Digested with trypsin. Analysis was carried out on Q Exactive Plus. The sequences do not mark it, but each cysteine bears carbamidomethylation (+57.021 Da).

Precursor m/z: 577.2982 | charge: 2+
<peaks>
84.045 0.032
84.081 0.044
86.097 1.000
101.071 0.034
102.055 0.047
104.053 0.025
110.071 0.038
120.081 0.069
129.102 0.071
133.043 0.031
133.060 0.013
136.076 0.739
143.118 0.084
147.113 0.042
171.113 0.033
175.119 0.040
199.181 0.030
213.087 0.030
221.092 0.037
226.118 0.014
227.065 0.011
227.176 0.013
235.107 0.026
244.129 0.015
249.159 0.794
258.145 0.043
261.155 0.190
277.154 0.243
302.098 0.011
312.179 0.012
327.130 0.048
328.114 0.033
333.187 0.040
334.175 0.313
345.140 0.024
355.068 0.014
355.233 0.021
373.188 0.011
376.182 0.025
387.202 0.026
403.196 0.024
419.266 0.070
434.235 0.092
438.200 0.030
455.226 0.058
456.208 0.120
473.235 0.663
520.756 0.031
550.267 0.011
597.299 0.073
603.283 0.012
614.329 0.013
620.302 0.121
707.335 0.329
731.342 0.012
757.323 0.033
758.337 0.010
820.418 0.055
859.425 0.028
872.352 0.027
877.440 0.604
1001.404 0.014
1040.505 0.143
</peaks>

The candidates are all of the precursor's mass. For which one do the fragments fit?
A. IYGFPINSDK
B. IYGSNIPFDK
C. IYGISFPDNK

The answer is C. In terms of matched b and y ions, the counts are 7 for A, 7 for B and 12 for C.

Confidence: 99%
Fragment ions: 86.097 -> Imm-L/I | 249.159 -> a(2) | 136.076 -> Imm-Y | 473.235 -> y(4) | 877.440 -> y(8) | 707.335 -> y(6) | 334.175 -> b(3) | 277.154 -> b(2) | 261.155 -> y(2) | 1040.505 -> y(9) | 620.302 -> y(5) | 456.208 -> y(4)-17 | 143.118 -> internal GI-28 | 129.102 -> y(1)-18 | 120.081 -> Imm-F | 455.226 -> y(4)-18 | 820.418 -> y(7) | 327.130 -> internal PDN | 84.081 -> Imm-K-17 | 258.145 -> internal GIS | 147.113 -> y(1) | 221.092 -> internal YG | 171.113 -> internal GI | 520.756 -> y(9)^2 | 213.087 -> internal PD | 859.425 -> y(8)-18 | 235.107 -> internal SF | 376.182 -> y(3) | 244.129 -> y(2)-17
Further peaks fit a co-eluting peptide: LLQMAGIEDCYTSAR [z=3] - 175.119 -> y(1) | 227.176 -> b(2) | 333.187 -> y(3) | 355.233 -> b(3) | 434.235 -> y(4) | 597.299 -> y(5) | 614.329 -> b(6) | 872.352 -> y(7) | 1001.404 -> y(8)